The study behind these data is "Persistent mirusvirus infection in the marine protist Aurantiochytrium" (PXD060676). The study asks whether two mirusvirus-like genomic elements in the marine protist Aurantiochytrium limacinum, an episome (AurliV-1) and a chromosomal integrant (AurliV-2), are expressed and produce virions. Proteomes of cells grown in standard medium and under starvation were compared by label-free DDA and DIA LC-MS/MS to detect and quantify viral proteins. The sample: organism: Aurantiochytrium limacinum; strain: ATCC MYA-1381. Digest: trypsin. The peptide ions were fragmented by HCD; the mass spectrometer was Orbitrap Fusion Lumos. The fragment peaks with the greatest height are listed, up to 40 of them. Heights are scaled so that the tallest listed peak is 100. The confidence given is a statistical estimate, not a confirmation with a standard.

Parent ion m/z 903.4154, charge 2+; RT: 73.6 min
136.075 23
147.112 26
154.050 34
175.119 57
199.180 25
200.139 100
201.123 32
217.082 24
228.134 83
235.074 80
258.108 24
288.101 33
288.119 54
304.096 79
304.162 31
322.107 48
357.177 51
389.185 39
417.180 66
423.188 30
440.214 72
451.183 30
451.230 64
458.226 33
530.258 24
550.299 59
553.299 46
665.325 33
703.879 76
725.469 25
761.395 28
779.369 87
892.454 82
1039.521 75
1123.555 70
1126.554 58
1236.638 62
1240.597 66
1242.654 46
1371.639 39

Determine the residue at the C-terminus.
R = arginine.

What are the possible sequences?
#1 SM(+15.99)SIMNSFINDVFER - 99%

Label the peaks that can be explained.
y1 175.119, IN-28 internal 200.139, SI internal 201.123, IN internal 228.134, b2 235.074, b3-64 258.108, b3-18 304.096, y2 304.162, b3 322.107, b4-18 417.180, y3 451.230, y4 550.299, y5 665.325, y6 779.369, y7 892.454, y8 1039.521, y9 1126.554, y10 1240.597, y11 1371.639

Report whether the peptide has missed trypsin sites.
The peptide contains none.

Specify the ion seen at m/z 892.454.
m/z 892.454 is due to y7, that is, the last 7 residues (INDVFER), charge 1+.

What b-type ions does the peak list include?
b2 and b3.